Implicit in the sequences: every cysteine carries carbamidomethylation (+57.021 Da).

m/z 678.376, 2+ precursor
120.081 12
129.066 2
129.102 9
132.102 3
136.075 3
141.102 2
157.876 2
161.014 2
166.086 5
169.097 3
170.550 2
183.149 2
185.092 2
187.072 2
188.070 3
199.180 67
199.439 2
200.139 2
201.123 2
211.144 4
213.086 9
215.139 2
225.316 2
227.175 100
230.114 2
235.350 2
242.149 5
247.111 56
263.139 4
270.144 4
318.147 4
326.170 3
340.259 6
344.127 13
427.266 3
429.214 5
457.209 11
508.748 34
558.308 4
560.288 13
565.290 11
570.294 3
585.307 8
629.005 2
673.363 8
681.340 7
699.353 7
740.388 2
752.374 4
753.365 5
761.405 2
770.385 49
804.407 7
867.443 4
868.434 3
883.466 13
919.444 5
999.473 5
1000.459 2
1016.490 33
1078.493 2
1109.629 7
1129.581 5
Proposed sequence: LILPDMLKNAPM (99%)
PTMs: none | Molecular formula: C61H106N14O16S2 | Explained intensity: 71% | Bonds covered: 8 of 11 | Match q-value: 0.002 | Species: Homo sapiens
What each peak is: {"b2+": 227.175, "a2+": 199.180, "y2+": 247.111, "y9++": 508.748, "y9+": 1016.490, "PDM internal": 344.127, "y5+": 560.288, "LPDM internal": 457.209, "y10++": 565.290, "PD internal": 213.086, "PDMLK internal": 585.307, "y6+": 673.363, "b10+": 1109.629, "y7+": 804.407, "PDMLKN internal": 699.353, "b3+": 340.259, "y8+": 919.444, "y10+": 1129.581, "y9-NH3+": 999.473, "y3+": 318.147, "LP internal": 211.144, "LPD internal": 326.170, "AP internal": 169.097, "LKNA internal": 427.266, "LP-CO internal": 183.149, "PD-CO internal": 185.092, "AP-CO internal": 141.102}

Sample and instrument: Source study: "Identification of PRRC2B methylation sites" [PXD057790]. The sample derives from Homo sapiens. Experimental condition: strain: HEK 293T; extract: chymotrypsin digest. The peptides come from proteins digested with chymotrypsin. Fragment spectra were generated by HCD and measured on Q Exactive.